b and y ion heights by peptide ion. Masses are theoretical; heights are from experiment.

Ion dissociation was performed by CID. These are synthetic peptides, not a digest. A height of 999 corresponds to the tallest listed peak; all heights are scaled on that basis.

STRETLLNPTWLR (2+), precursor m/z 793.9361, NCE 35
288.20 37 y2
344.68 24 b6(2+)
345.19 97 b3
401.23 24 b7(2+)
450.26 24 y7(2+)
458.25 61 b8(2+)
474.28 158 y3
506.80 12 y8(2+)
557.32 49 y9(2+)
575.33 85 y4
621.85 24 y10(2+)
650.34 85 b11(2+)
672.38 475 y5
688.36 97 b6
699.90 73 y11(2+)
706.88 97 b12(2+)
750.42 524 y12(2+)
786.43 999 y6
801.45 73 b7
899.51 317 y7
915.49 439 b8
1012.59 171 y8
1113.64 353 y9
1242.68 207 y10
1299.67 110 b11
1412.75 219 b12

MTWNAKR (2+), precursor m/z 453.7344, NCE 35
175.12 206 y1
233.10 190 b2
303.21 111 y2
337.69 872 y5(2+)
366.68 32 b6(2+)
374.25 222 y3
388.21 619 y6(2+)
419.17 32 b3
488.29 523 y4
533.22 32 b4
604.25 63 b5
674.37 999 y5
732.35 48 b6
775.42 333 y6

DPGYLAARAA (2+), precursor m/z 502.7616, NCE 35
161.09 20 y2
213.09 70 b2
230.14 20 y5(2+)
270.11 130 b3
286.68 30 y6(2+)
317.19 100 y3
388.23 300 y4
396.72 40 y8(2+)
422.72 240 b8(2+)
433.17 539 b4
445.25 300 y9(2+)
458.24 529 b9(2+)
459.27 679 y5
546.26 450 b5
572.35 999 y6
617.29 290 b6
688.33 110 b7
735.41 90 y7
792.44 120 y8
844.43 110 b8
915.47 20 b9

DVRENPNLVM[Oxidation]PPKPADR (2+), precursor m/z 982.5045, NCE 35
780.44 97 y7
875.46 32 y15(2+)
895.45 64 b16(2+)
924.99 999 y16(2+)
1037.54 32 b9
1184.57 64 b10
1674.86 32 b15
1789.89 161 b16

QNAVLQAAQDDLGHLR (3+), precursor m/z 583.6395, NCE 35
175.12 20 y1
213.13 10 y3(2+)
243.11 150 b2
288.20 30 y2
298.19 40 y5(2+)
314.15 30 b3
355.70 30 y6(2+)
413.21 40 b4
425.26 30 y3
477.24 60 y8(2+)
482.28 110 y4
512.76 130 y9(2+)
526.30 60 b5
548.28 290 y10(2+)
595.37 40 y5
612.31 310 y11(2+)
654.36 20 b6
668.85 829 y12(2+)
710.39 40 y6
718.39 190 y13(2+)
731.36 30 b14(2+)
753.90 999 y14(2+)
810.93 30 y15(2+)
825.42 200 y7
953.48 70 y8
1024.52 10 y9
1095.55 10 y10